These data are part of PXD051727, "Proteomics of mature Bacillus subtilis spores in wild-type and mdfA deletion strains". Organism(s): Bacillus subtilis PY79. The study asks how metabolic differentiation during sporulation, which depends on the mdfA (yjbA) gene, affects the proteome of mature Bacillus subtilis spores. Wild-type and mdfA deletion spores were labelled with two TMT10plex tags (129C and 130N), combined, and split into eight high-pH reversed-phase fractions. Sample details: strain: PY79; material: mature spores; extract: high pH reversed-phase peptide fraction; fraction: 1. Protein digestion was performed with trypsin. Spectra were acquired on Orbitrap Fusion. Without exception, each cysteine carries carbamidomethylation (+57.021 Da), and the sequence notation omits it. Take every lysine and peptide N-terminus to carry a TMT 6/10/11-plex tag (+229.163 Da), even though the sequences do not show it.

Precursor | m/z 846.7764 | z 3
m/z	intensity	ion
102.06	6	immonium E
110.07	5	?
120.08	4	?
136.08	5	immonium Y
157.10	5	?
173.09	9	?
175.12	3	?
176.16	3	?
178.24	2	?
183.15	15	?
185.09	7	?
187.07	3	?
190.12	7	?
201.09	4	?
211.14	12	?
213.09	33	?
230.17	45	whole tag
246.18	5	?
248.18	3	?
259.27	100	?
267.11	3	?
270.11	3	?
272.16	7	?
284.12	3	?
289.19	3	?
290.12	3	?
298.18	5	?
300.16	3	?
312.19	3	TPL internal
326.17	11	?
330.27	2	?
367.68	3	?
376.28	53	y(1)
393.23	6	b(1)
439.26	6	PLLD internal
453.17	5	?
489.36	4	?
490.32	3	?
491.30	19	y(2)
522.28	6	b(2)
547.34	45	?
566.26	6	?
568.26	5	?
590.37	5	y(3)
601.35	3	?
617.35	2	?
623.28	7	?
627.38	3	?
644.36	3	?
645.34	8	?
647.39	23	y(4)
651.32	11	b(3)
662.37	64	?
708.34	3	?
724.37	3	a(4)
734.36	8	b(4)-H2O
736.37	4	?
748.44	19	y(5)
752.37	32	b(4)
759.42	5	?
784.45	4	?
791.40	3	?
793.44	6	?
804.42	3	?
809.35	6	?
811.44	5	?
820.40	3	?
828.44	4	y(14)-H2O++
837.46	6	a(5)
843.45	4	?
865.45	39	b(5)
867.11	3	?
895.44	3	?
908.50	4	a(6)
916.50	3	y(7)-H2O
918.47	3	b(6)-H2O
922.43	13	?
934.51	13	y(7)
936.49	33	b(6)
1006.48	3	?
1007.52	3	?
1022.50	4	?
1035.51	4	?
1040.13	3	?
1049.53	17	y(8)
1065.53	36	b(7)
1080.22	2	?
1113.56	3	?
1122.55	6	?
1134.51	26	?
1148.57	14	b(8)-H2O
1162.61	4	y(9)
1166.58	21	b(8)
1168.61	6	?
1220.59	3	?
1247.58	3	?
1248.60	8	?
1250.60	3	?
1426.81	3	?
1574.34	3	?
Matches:
1. YEETLAETPLLDGETGVDK	very strong, 99%
Elemental formula: C106[13C]8H182N22[15N]2O40
Precursor error: -3.2 ppm
Matched intensity: 44%
Backbone bonds with an ion: 16 of 18
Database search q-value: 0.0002
Protein match: Asparagine synthetase [glutamine-hydrolyzing] 3 (asnO, O05272)
Protein positions: 431-449
Taxon: Bacillus subtilis
Neutral mass: 2537.307 Da
Order taken from the database: P9-L10, G13-E14